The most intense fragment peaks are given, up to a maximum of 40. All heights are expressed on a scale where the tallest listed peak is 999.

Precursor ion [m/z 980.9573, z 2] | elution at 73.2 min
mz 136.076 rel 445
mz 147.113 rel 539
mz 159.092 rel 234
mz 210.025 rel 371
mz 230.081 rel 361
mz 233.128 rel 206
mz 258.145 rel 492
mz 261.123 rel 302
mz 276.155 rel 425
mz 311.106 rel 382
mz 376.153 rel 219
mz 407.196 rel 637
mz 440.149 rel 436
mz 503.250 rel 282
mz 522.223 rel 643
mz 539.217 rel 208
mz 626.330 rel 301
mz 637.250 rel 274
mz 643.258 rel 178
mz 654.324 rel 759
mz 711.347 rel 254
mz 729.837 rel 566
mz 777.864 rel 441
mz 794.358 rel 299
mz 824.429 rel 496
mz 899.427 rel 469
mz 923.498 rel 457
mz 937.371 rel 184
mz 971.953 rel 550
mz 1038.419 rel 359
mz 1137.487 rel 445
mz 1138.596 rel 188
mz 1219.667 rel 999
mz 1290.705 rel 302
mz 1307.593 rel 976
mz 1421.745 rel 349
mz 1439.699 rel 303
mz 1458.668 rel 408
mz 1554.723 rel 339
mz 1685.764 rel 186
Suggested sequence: YPIEHGIVTNWDEMEK, probability 60%; YPIEHGIVTNWEDMEK, probability 20%
Two adjacent residues could be the other way round.
Peak assignments for the first candidate: 136.076 imm(Y); 147.113 y1; 159.092 imm(W); 233.128 a2; 258.145 y2-H2O; 261.123 b2; 276.155 y2; 407.196 y3; 503.250 b4; 729.837 y12^2; 777.864 b13^2; 794.358 y13^2; 899.427 y15^2; 971.953 parent-H2O^2; 1458.668 y12; 1554.723 b13; 1685.764 b14

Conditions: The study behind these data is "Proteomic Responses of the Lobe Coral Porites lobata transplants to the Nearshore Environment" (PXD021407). Species of origin: Porites lobata. Proteins were digested with trypsin. For these measurements the instrument was Q Exactive and fragmentation was done by HCD.